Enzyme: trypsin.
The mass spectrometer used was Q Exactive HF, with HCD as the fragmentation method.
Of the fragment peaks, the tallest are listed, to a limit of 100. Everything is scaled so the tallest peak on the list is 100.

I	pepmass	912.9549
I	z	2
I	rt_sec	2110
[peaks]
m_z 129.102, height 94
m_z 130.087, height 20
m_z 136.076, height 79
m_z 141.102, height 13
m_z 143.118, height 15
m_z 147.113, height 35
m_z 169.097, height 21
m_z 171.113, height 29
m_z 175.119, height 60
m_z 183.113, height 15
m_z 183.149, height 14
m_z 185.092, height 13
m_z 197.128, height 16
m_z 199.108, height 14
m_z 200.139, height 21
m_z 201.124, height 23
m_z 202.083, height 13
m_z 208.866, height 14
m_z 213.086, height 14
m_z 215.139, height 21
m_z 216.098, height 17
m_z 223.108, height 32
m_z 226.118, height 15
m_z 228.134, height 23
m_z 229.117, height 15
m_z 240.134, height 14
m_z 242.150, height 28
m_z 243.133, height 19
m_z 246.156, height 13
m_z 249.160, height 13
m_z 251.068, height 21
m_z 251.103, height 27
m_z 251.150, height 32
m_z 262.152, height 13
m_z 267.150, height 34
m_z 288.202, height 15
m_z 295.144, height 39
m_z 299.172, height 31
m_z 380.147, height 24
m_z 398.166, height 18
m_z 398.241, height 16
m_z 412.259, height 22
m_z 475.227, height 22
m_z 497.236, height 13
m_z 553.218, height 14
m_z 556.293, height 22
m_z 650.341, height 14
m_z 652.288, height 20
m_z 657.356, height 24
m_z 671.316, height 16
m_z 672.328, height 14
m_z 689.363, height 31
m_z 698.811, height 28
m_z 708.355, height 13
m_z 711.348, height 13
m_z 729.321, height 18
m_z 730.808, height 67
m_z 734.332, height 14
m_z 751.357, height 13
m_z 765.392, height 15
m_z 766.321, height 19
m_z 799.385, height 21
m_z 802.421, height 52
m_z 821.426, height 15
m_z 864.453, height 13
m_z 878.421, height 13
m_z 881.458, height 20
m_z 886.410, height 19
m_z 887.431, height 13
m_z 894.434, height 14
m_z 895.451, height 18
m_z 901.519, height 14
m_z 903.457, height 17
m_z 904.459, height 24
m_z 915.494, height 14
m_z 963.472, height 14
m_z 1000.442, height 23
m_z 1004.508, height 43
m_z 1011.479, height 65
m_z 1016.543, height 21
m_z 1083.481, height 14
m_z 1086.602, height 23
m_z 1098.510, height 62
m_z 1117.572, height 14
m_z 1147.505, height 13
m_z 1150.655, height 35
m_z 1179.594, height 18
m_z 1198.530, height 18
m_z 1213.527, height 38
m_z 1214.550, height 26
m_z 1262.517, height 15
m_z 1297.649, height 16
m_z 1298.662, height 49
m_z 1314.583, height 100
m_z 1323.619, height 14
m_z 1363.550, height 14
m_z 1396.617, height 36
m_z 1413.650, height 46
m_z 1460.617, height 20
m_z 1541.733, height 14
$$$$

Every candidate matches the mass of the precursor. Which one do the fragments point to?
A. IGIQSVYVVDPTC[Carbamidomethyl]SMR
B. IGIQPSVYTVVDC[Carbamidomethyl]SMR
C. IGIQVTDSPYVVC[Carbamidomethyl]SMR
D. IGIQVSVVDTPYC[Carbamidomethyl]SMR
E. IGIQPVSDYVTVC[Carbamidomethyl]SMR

Candidate C.

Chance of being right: 99%
Identified fragments: y11 1314.583, imm Y 136.076, y8 1011.479, y9 1098.510, y1 175.119, y12 1413.650, y10 1213.527, y12-NH3 1396.617, internal GIQ 299.172, b2 171.113, y12-NH3^2 698.811, b4 412.259, y5 652.288, internal GIQV 398.241, a2 143.118, y4 553.218, y6-NH3 734.332, y13 1541.733, y8-H2O^2 497.236, y6 751.357